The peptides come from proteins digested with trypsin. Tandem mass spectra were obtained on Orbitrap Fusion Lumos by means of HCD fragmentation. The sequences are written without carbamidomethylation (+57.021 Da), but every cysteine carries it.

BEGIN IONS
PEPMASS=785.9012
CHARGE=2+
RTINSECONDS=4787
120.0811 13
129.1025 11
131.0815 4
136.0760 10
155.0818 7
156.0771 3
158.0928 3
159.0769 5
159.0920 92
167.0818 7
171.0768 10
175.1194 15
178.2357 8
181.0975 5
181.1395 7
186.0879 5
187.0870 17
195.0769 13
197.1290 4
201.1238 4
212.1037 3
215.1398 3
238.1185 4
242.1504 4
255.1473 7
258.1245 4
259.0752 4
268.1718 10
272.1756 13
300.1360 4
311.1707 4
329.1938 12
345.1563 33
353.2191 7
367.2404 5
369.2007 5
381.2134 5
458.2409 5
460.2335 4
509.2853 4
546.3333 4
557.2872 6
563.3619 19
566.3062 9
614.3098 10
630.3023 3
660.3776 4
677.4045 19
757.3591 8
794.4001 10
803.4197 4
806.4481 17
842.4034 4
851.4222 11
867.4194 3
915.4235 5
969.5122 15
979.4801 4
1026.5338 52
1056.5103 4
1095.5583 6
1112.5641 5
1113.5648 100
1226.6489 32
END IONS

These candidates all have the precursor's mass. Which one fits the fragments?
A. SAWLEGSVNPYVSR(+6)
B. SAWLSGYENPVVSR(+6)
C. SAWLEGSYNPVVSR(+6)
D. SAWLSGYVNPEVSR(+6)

Best fit: B
Count the b and y ions that match: 9 for A, 14 for B, 11 for C and 12 for D.

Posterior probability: 0.99
Fragment annotation: 181.14 y1+; 268.17 y2+; 367.24 y3+; 563.36 y5+; 677.40 y6+; 806.45 y7+; 969.51 y8+; 1026.53 y9+; 1113.56 y10+; 557.29 y10++; 1226.65 y11+; 159.08 b2+; 345.16 b3+; 458.24 b4+; 546.33 y5-NH3+; 660.38 y6-NH3+; 1095.56 y10-H2O+; 131.08 a2+; 197.13 internal PV; 201.12 internal LS; 212.10 internal NP; 258.12 internal AW; 311.17 internal NPV; 136.08 immonium Y; 159.09 immonium W